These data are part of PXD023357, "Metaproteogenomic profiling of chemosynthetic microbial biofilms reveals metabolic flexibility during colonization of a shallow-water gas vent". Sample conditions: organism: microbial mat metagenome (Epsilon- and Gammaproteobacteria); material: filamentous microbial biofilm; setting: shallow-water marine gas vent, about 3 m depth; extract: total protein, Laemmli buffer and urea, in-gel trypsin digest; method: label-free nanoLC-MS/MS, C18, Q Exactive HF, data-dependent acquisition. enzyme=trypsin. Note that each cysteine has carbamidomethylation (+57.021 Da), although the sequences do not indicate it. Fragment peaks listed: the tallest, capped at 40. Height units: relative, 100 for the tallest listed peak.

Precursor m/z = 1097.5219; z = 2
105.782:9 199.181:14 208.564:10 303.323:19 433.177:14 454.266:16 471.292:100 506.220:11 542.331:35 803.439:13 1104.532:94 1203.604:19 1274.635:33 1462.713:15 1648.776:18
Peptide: IIDGM[Oxidation]GESTAVGDEGGFAPNLK
Conf.: probable, 90%
Modifications: oxidation on M5
Chemical formula: C93H148N24O35S
Calculated monoisotopic mass: 2193.0260 Da
Mass error: +1.5 ppm
Matched intensity: 88%
Observed mass: 2193.029 Da
Peaks accounted for:
199.181: a2
433.177: IDGM[Oxidation] internal
454.266: y4-NH3
471.292: y4
542.331: y5
803.439: y8
1104.532: y11
1203.604: y12
1274.635: y13
1462.713: y15
1648.776: y17